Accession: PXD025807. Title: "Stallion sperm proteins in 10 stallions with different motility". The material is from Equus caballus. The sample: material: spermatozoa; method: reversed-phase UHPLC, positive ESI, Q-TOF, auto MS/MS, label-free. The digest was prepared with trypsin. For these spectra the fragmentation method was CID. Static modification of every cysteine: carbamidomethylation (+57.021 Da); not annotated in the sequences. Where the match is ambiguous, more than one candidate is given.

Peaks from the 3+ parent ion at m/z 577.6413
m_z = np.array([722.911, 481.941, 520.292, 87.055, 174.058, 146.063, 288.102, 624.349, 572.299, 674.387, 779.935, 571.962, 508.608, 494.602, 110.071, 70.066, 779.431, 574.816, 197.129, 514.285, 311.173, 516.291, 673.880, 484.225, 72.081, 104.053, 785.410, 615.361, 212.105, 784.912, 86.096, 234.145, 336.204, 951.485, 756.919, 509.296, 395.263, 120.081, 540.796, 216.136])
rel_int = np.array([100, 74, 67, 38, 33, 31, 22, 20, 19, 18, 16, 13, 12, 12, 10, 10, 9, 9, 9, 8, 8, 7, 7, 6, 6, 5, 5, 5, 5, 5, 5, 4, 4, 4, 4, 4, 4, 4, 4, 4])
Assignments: y2 +SK = 234.145; y12 2+ = 574.816; y13 2+ +V = 624.349; y14 2+ +V = 673.880; y15 3+ +P = 481.941; y16 2+ +N = 779.431; b1 +(ac)-M = 174.058; b2 +N = 288.102; b4 +PV = 484.225; y2-H2O = 216.136; a1 = 146.063; precursor-NH3 3+ = 571.962; int. NPV = 311.173; int. VVH = 336.204; Imm-P = 70.066; Imm-V = 72.081; Imm-L/I = 86.096; Imm-N = 87.055; Imm-M = 104.053; Imm-H = 110.071; precursor-NH3 3+ 13C = 572.299; y16 2+ 13C = 779.935
Shortlist:
#1 (ac)-MNPVVVVHGGGASHISK | 90%
Calculated monoisotopic mass: 1729.8934 Da
Mass error: +5.0 ppm
Explained intensity: 56%
Cleavages seen: 6 of 16
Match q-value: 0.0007
Precursor neutral mass: 1729.902 Da